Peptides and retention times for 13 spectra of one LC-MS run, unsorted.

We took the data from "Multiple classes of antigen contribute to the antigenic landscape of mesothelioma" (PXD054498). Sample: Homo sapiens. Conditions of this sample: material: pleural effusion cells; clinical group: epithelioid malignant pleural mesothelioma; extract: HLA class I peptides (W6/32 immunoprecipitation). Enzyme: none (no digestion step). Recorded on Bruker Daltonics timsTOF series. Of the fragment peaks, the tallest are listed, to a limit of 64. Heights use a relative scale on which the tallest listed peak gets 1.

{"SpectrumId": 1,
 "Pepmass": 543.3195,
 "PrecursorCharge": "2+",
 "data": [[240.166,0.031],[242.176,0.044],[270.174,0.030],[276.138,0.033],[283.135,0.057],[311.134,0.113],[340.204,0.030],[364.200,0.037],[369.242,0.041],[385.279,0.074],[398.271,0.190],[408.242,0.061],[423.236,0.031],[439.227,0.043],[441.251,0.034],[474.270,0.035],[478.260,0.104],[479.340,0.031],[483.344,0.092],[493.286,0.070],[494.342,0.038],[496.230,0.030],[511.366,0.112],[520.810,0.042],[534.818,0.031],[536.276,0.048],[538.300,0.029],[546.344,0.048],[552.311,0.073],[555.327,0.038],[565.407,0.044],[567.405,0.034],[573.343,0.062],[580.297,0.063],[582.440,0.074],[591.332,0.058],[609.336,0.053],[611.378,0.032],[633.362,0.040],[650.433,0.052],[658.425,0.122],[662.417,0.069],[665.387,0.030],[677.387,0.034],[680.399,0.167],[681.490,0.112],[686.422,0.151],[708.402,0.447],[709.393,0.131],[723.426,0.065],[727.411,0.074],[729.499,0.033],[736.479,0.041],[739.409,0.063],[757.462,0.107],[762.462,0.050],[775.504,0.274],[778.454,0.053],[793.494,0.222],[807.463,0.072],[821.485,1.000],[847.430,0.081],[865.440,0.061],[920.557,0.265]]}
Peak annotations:
ion	m/z
y6	662.417
y7	775.504
b2	311.134
b4	552.311
b5	609.336
b6	708.402
b7	821.485
b8	920.557
b5-H2O	591.332
a2	283.135
a6	680.399
a7	793.494
internal-GVL	270.174
internal-GVLV	369.242
internal-LKGV	398.271
b6 iso1	709.393
Ranked matches:
  YFLKGVLVF 99%
Eluted at 53.8 min

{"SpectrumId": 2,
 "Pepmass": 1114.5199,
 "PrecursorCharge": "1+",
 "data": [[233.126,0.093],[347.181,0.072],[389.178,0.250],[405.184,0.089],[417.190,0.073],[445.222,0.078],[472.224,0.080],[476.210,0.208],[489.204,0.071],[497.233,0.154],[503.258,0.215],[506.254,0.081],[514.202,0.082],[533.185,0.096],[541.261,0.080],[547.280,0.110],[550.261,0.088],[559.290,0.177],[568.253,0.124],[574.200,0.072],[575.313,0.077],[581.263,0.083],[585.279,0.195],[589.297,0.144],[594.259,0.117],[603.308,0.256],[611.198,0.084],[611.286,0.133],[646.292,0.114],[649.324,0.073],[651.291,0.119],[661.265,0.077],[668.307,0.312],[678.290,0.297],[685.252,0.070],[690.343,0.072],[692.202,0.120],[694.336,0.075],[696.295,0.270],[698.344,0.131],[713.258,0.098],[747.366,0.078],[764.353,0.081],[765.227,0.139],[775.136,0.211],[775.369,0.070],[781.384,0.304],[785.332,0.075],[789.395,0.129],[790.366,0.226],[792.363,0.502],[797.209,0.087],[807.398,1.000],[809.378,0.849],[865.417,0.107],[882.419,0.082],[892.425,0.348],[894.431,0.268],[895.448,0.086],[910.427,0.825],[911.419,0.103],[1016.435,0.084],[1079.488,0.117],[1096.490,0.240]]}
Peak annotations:
ion	m/z
y4	547.280
y6	807.398
y7	894.431
b6	696.295
b7	809.378
b8	910.427
y6-H2O	789.395
y6-NH3	790.366
b6-H2O	678.290
a6	668.307
a7	781.384
a8	882.419
internal-PYQ	389.178
internal-SPYQ	476.210
internal-YQLT	506.254
internal-PYQLT	603.308
y7 iso1	895.448
b8 iso1	911.419
Ranked matches:
  GYSPYQLTW 99%
Eluted at 45.7 min

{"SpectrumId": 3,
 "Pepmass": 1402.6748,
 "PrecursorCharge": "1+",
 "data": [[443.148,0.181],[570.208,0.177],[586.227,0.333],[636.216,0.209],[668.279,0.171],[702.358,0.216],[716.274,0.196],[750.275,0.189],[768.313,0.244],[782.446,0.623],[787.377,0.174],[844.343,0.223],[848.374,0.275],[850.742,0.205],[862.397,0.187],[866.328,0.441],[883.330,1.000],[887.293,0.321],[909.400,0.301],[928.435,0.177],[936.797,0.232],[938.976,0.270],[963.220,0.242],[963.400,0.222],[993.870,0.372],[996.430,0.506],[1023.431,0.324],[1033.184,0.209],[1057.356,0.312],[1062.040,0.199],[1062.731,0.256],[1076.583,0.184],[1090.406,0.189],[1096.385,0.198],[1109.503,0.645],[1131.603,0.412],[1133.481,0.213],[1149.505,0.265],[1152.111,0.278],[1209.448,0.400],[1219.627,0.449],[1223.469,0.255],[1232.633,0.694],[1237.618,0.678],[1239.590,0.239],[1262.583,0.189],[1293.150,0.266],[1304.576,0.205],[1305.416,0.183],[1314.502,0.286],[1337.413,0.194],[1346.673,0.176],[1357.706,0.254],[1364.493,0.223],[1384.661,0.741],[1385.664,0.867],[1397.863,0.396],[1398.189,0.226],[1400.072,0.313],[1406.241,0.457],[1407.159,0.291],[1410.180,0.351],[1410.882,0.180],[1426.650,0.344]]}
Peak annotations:
ion	m/z
y6	782.446
b6	768.313
b7	883.330
b8	996.430
b9	1109.503
b10	1237.618
b7-NH3	866.328
b10-H2O	1219.627
prec-H2O	1384.661
prec-NH3	1385.664
Ranked matches:
  EYVNDFDLLKF 99%
Eluted at 53.7 min

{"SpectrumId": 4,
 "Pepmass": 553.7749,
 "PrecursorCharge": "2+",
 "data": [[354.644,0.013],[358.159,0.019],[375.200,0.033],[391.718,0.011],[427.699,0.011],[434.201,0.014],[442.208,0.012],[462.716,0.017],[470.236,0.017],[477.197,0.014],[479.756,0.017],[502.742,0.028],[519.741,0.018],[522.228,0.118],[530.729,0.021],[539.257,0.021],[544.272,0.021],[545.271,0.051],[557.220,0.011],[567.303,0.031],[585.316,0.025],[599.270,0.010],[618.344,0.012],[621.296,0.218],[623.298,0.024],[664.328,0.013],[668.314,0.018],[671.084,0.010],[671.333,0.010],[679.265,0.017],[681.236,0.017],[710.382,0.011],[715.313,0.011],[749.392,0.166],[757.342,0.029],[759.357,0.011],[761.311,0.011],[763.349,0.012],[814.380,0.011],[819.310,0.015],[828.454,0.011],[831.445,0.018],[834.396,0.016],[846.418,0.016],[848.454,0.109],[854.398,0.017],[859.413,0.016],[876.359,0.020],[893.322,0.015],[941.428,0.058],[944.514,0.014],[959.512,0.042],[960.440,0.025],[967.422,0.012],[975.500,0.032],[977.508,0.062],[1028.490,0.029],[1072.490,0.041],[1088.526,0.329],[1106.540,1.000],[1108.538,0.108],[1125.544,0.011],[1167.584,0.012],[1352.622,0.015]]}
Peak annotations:
ion	m/z
y4	522.228
y5	621.296
y6	749.392
y6++	375.200
y7	848.454
y8	977.508
b3	358.159
b5	585.316
b7	828.454
y7-NH3	831.445
b5-H2O	567.303
b8-H2O++	470.236
prec-NH3++	545.271
prec	1106.540
Ranked matches:
  EEVKVSREM 99%
Eluted at 8.7 min

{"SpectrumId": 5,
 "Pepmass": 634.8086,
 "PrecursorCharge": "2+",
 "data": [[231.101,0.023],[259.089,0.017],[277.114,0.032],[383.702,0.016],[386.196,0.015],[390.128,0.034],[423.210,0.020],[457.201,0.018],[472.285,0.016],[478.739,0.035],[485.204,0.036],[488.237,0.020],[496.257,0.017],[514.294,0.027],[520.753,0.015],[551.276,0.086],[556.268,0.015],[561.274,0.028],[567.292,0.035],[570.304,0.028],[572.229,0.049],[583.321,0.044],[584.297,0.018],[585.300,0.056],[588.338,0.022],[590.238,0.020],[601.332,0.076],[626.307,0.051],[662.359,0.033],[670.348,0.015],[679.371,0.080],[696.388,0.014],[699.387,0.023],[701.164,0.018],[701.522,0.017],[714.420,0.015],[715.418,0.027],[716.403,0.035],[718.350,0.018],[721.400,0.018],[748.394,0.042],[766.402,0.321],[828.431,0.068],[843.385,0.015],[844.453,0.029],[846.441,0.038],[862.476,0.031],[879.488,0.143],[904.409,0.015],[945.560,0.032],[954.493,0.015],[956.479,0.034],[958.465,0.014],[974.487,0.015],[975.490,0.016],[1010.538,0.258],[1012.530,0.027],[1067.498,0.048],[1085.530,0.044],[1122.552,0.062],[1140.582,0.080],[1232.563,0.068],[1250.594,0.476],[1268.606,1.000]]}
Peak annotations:
ion	m/z
y4	551.276
y5	679.371
y6	766.402
y6++	383.702
y7	879.488
y8	1010.538
b2	259.089
b3	390.128
b5	590.238
b6	718.350
b7	846.441
b8	974.487
y2-H2O	277.114
y5-NH3	662.359
y6-H2O	748.394
y7-NH3	862.476
y9-NH3	1122.552
y9-H2O++	561.274
b4-H2O	485.204
b5-H2O	572.229
b7-H2O	828.431
b8-H2O	956.479
b8-H2O++	478.739
b9-H2O	1085.530
a2	231.101
prec-NH3++	626.307
prec	1268.606
internal-KQE	386.196
internal-SKKQ	472.285
internal-KKQE	514.294
b8 iso1	975.490
Ranked matches:
  EEMLSKKQEF 99%
Eluted at 13.6 min

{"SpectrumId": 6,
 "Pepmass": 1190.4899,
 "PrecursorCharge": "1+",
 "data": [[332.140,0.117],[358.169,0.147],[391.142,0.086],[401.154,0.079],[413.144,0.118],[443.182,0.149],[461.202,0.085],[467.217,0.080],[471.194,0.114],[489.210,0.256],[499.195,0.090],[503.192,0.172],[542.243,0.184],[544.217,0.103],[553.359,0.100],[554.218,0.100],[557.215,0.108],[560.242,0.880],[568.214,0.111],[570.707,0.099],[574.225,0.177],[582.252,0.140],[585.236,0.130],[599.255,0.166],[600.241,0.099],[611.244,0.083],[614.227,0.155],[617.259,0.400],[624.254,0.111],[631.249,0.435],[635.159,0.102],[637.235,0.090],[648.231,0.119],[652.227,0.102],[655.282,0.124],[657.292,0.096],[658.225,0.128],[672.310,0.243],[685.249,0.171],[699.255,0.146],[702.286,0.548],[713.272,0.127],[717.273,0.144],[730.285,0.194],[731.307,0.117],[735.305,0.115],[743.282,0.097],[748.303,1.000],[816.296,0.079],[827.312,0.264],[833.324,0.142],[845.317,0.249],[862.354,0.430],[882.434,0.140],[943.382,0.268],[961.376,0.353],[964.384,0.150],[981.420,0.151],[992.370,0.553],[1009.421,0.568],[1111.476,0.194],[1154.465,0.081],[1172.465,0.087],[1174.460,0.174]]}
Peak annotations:
ion	m/z
y3	443.182
y4	574.225
y5	631.249
y6	702.286
y7	833.324
y8	961.376
b3	358.169
b4	489.210
b5	560.242
b6	617.259
b7	748.303
b8	862.354
b9	1009.421
y5-NH3	614.227
y6-NH3	685.249
y7-NH3	816.296
b5-H2O	542.243
b6-H2O	599.255
b6-NH3	600.241
b7-H2O	730.285
b8-NH3	845.317
b9-NH3	992.370
a9	981.420
prec-H2O	1172.465
internal-MAGM	391.142
Ranked matches:
  TQQMAGMNFY 99%
Eluted at 33.9 min

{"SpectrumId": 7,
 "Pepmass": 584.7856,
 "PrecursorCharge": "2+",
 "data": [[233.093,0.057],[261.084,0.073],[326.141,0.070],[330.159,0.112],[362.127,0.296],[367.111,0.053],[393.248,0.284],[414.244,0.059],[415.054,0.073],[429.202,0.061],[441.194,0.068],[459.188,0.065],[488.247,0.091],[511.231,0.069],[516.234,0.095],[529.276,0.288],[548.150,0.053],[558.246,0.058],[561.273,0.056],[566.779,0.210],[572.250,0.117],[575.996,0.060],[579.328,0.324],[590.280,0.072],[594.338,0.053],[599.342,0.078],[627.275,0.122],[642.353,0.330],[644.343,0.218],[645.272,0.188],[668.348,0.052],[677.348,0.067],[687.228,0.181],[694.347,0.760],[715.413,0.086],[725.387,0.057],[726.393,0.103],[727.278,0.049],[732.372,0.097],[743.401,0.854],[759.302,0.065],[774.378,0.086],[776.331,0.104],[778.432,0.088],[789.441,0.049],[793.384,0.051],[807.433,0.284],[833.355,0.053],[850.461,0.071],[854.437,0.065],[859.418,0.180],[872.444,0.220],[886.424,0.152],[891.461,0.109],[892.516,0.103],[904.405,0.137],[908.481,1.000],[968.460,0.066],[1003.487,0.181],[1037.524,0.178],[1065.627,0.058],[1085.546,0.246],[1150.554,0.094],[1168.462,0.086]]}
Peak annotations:
ion	m/z
y3	393.248
y4	579.328
y5	694.347
y6	807.433
y7	908.481
y8	1037.524
b2	261.084
b3	362.127
b6	776.331
b7	904.405
b8	1003.487
y5-NH3	677.348
y6-H2O	789.441
y7-NH3	891.461
b5-H2O	572.250
b7-H2O	886.424
a2	233.093
internal-TID	330.159
internal-WKV	414.244
internal-TIDW	516.234
internal-DWKV	529.276
Ranked matches:
  METIDWKVF 99%
Eluted at 47.8 min

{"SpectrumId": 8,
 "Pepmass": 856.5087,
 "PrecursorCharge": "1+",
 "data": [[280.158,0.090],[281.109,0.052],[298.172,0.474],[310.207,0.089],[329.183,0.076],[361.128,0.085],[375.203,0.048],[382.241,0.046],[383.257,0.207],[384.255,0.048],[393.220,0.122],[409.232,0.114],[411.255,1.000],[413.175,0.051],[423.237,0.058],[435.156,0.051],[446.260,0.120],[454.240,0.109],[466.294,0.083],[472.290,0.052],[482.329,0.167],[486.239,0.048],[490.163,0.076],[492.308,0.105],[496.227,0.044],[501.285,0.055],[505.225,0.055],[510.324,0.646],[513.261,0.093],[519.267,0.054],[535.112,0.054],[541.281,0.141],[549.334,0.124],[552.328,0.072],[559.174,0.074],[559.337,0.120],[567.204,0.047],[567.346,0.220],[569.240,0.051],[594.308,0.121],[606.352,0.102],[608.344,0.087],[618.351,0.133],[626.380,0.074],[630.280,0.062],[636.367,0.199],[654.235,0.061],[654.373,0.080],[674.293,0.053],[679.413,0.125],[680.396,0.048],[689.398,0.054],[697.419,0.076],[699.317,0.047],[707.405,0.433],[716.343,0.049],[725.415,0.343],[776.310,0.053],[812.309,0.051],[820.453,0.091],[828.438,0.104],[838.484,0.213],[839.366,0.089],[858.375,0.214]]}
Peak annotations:
ion	m/z
y5	446.260
y6	559.337
b3	298.172
b4	411.255
b5	510.324
b6	567.346
b7	654.373
b8	725.415
y4-H2O	329.183
b5-H2O	492.308
b6-H2O	549.334
b7-H2O	636.367
b8-H2O	707.405
a4	383.257
a5	482.329
a7	626.380
a8	697.419
prec-H2O	838.484
internal-PVI	310.207
internal-PVIVG	466.294
a4 iso1	384.255
Ranked matches:
  TPVIVGSAL 99%
Eluted at 35.8 min

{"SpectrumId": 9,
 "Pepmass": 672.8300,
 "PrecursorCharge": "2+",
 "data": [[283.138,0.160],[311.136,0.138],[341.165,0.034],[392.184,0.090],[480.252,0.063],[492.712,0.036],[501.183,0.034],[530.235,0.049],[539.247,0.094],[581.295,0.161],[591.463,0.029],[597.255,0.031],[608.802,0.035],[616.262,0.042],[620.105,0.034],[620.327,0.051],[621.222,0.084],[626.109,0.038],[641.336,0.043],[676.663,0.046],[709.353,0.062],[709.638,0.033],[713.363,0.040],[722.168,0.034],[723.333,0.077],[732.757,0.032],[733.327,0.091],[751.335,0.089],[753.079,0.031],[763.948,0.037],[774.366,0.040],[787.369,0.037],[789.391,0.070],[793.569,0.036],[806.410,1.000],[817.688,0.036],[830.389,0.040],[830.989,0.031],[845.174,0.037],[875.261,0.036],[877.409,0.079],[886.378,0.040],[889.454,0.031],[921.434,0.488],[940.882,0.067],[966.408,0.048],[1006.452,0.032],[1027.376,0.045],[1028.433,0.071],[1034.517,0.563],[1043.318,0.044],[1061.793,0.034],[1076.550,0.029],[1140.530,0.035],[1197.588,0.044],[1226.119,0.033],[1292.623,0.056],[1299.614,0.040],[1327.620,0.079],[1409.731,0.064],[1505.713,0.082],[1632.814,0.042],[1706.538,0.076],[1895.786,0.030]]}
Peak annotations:
ion	m/z
y4	480.252
y5	581.295
y6	709.353
y7	806.410
y8	921.434
y9	1034.517
y10	1197.588
b2	311.136
b4	539.247
y3-NH3	392.184
y7-NH3	789.391
b9-NH3	1006.452
a2	283.138
internal-PQTASR	641.336
Ranked matches:
  FYLDPQTASRF 99%
Eluted at 36.6 min

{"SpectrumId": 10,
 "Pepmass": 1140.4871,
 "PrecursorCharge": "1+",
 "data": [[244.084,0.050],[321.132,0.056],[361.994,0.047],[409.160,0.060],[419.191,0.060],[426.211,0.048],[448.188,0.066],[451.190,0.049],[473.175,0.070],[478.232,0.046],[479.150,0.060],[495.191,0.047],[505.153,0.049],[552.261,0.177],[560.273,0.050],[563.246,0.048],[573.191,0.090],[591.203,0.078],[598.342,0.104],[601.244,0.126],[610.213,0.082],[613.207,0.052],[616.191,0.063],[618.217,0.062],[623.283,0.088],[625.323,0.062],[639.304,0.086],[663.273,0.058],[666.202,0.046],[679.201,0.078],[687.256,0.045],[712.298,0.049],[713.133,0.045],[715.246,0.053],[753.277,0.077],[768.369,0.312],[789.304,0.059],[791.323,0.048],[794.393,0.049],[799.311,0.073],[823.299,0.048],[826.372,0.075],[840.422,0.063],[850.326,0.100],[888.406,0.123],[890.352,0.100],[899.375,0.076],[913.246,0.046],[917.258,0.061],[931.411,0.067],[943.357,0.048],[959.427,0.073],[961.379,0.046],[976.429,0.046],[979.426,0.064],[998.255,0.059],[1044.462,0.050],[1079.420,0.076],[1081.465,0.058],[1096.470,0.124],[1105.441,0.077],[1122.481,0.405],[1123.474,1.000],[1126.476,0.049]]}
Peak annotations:
ion	m/z
y6	768.369
b5	601.244
b7	888.406
b8	959.427
b6-NH3	715.246
prec-H2O	1122.481
prec-NH3	1123.474
Ranked matches:
  QEDEVMRAY 98%
Eluted at 15.0 min

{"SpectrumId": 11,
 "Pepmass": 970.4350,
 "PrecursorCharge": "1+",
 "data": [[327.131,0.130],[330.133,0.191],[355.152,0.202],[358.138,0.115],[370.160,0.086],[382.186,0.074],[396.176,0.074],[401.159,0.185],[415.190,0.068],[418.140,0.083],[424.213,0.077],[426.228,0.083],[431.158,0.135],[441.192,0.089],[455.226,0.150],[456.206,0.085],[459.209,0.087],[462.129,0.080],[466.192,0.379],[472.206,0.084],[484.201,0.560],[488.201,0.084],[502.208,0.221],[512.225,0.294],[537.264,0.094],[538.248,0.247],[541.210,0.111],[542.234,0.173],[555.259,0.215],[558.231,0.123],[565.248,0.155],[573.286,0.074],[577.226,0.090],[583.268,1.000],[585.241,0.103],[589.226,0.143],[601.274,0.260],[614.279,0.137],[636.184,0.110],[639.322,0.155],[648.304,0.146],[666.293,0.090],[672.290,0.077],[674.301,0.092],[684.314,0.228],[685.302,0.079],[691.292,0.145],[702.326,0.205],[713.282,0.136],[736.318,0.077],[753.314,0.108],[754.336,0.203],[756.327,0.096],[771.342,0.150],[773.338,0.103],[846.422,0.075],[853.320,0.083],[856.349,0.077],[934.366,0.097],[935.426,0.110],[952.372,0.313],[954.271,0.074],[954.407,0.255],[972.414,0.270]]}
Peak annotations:
ion	m/z
y3	370.160
b3	330.133
b4	401.159
b5	502.208
b6	601.274
b7	702.326
b5-H2O	484.201
b6-H2O	583.268
b7-H2O	684.314
b8-H2O	771.342
a6	573.286
Ranked matches:
  EEAATVTSY 99%
Eluted at 14.1 min

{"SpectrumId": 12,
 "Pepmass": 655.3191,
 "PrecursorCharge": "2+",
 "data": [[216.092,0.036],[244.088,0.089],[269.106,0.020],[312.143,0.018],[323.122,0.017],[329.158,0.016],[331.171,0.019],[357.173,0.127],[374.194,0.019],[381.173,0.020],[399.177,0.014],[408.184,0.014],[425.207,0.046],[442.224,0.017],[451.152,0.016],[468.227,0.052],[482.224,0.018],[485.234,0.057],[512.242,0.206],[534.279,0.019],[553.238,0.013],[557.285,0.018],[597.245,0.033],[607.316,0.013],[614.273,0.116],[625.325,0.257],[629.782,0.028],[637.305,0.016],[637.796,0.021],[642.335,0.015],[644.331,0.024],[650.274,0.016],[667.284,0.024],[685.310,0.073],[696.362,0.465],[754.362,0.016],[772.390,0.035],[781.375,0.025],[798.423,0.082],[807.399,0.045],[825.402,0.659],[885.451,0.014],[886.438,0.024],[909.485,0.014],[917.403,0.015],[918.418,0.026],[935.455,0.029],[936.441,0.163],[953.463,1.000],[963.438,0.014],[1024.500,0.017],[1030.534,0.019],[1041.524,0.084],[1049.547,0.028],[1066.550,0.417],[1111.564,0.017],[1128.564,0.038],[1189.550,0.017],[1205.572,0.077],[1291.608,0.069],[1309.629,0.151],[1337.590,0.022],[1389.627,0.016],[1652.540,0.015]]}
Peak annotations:
ion	m/z
y2	269.106
y3	425.207
y4	512.242
y5	625.325
y6	696.362
y7	825.402
y8	953.463
y9	1066.550
b2	244.088
b3	357.173
b4	485.234
b5	614.273
b6	685.310
b9	1041.524
b10	1128.564
y3-NH3	408.184
y5-H2O	607.316
y7-H2O	807.399
y8-H2O	935.455
y8-NH3	936.441
y8-H2O++	468.227
b5-NH3	597.245
b7-NH3	781.375
b9-NH3	1024.500
a2	216.092
prec	1309.629
internal-SRS	331.171
internal-IQEA	442.224
Ranked matches:
  NEIQEALSRSY 99%
Eluted at 27.6 min

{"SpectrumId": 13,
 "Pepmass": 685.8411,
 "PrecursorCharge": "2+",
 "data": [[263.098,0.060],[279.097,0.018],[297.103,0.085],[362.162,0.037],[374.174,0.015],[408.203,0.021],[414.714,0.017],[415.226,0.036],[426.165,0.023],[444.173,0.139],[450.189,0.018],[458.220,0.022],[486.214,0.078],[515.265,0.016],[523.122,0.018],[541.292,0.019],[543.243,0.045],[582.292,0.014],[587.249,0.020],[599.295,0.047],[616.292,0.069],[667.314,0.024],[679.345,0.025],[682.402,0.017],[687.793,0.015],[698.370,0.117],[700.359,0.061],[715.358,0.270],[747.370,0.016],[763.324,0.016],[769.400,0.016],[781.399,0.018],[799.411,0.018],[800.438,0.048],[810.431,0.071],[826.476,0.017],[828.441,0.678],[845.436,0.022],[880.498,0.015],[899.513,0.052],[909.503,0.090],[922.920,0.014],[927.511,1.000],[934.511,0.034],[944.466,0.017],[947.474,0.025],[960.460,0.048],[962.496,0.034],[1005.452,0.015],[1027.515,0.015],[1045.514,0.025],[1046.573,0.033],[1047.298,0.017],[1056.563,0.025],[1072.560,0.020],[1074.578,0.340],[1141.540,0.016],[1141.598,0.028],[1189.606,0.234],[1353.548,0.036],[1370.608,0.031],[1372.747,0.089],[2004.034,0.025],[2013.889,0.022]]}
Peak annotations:
ion	m/z
y2	297.103
y3	444.173
y4	543.243
y10	1141.540
b6	616.292
b7	715.358
b8	828.441
b9	927.511
b10	1074.578
b11	1189.606
y2-H2O	279.097
y3-H2O	426.165
b8-H2O	810.431
b9-H2O	909.503
b10-H2O	1056.563
a8	800.438
a9	899.513
a10	1046.573
internal-FD	263.098
internal-PSSDV	486.214
internal-PSSDVL	599.295
Ranked matches:
  KTPSSDVLVFDY 99%
Eluted at 39.5 min